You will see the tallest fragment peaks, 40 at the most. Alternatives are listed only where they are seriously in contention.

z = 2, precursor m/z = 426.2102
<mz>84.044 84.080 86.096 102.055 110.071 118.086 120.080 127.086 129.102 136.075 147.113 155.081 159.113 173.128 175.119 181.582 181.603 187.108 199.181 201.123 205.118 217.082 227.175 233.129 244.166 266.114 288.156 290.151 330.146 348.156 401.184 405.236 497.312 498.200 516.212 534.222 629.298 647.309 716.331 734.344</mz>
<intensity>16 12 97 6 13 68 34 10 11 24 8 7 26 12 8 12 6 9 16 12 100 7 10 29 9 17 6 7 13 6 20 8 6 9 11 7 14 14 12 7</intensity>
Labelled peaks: 118.086 = y1; 205.118 = y2; 405.236 = y4; 534.222 = b5; 647.309 = b6; 734.344 = b7; 187.108 = y2-18; 266.114 = b3-18; 516.212 = b5-18; 629.298 = b6-18; 716.331 = b7-18; 102.055 = a1; 127.086 = GP-28 internal; 155.081 = GP internal; 173.128 = SI-28 internal; 201.123 = SI internal; 288.156 = SIS internal; 330.146 = PYS-18 internal; 348.156 = PYS internal; 84.044 = imm(E-18); 86.096 = imm(L/I); 136.075 = imm(Y)
Candidate: EGPYSISV (confident, 98%)
PTMs: none | Calculated mass: 850.4072 Da | Mass error: -1.6 ppm | Explained intensity: 66% | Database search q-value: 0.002 | Protein match: Filamin-A (FLNA, P21333) | Peptide ends: one end was not made by the enzyme

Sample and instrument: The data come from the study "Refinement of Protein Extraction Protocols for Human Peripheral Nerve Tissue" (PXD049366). Sample: Homo sapiens. Conditions of this sample: material: sural nerve tissue, fresh frozen; extract: RIPA buffer then 8 M urea, Bullet Blender; dose: 10000 µg tissue. Enzymatic digestion was performed using trypsin. MS/MS on Orbitrap Eclipse, fragmentation by HCD.